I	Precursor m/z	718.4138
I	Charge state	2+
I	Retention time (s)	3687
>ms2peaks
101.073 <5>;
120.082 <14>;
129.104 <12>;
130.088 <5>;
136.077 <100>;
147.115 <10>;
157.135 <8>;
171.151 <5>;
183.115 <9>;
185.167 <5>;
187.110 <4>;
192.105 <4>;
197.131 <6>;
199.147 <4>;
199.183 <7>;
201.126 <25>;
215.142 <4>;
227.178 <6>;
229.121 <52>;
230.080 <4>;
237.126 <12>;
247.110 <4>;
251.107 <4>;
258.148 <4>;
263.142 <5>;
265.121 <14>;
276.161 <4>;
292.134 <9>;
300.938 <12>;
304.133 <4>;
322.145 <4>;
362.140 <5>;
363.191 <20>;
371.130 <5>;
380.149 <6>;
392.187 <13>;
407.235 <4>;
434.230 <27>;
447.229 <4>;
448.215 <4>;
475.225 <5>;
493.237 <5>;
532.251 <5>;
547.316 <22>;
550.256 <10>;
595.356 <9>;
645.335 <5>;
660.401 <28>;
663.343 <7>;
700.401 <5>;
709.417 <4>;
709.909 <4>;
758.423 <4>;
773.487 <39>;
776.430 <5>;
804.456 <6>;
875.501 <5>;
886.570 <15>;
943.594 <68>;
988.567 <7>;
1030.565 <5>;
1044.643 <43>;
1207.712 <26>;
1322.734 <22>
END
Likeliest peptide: IDYTGLLLLASEK (99%)
PTMs: none
Chemical formula: C66H110N14O21
Precursor mass error: +11.2 ppm
Bonds covered: 12 of 12
From protein: Uncharacterized protein (KII88_07380, A0AB35G0N7)
Residues: 24-36
Precursor neutral mass: 1434.813 Da
Assignments:
129.104: y1-H2O
130.088: y1-NH3
136.077: imm(Y)
147.115: y1
199.183: internal LL-CO
201.126: a2
227.178: internal LL
229.121: b2
237.126: internal YT-CO
247.110: internal YT-H2O
258.148: y2-H2O
265.121: internal YT
276.161: y2
304.133: internal YTG-H2O
322.145: internal YTG
362.140: internal DYT-H2O
363.191: y3
380.149: internal DYT
392.187: b3
434.230: y4
475.225: b4-H2O
493.237: b4
532.251: b5-H2O
547.316: y5
550.256: b5
595.356: y11-H2O^2
645.335: b6-H2O
660.401: y6
663.343: b6
758.423: b7-H2O
773.487: y7
776.430: b7
886.570: y8
943.594: y9
1044.643: y10
1207.712: y11
1322.734: y12

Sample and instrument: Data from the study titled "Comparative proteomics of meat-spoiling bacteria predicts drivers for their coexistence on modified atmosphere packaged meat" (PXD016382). Recorded for this sample: material: bacterial cells; medium: meat simulation medium; time: exponential growth phase. Proteolysis was carried out with trypsin. Instrument: Q Exactive HF-X, HCD.